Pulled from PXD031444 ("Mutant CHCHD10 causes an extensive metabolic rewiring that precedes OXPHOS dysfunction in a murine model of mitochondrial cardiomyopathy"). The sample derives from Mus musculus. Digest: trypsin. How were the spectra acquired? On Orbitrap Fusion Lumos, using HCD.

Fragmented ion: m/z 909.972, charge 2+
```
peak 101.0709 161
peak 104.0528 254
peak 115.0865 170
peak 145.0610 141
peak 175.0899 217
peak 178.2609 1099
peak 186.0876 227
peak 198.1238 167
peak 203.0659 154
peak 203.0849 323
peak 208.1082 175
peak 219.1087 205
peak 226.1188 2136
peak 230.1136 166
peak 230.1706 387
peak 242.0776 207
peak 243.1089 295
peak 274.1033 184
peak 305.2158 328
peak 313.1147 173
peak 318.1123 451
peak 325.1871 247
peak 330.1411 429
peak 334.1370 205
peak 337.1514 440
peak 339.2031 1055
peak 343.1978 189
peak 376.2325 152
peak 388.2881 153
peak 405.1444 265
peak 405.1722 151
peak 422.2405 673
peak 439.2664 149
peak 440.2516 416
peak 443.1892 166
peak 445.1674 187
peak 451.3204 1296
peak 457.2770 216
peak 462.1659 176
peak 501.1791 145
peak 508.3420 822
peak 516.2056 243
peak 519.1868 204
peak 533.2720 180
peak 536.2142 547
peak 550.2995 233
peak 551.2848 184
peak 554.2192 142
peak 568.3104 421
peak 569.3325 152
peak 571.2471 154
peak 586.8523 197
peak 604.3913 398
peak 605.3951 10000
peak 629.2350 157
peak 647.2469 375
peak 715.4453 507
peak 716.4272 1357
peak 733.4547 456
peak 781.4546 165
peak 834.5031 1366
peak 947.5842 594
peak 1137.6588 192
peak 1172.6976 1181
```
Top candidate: MADSGGQPQLTQPGK(+304.21)
Chance of being right: 0.99
Bond coverage: 12 of 14 | Observed mass: 1817.929 Da
What each peak is:
| m/z | ion |
|---|---|
| 451.32 | y1 |
| 508.34 | y2 |
| 605.40 | y3 |
| 733.45 | y4 |
| 834.50 | y5 |
| 947.58 | y6 |
| 1172.70 | y8 |
| 586.85 | y8 2+ |
| 203.08 | b2 |
| 318.11 | b3 |
| 405.14 | b4 |
| 462.17 | b5 |
| 519.19 | b6 |
| 647.25 | b7 |
| 715.45 | y4-H2O |
| 716.43 | y4-NH3 |
| 501.18 | b6-H2O |
| 629.24 | b7-H2O |
| 175.09 | a2 |
| 145.06 | int(SG) |
| 186.09 | int(GQ) |
| 198.12 | int(QP-CO) |
| 203.07 | int(DS) |
| 226.12 | int(QP) |
| 230.11 | int(TQ) |
| 243.11 | int(GGQ) |
| 274.10 | int(ADS) |
| 325.19 | int(QLT-H2O) |
| 330.14 | int(SGGQ) |
| 339.20 | int(PQL) |
| 343.20 | int(QLT) |
| 440.25 | int(PQLT) |
| 568.31 | int(PQLTQ) |
| 101.07 | Q immonium |
| 104.05 | M immonium |
| 305.22 | cleaved tag |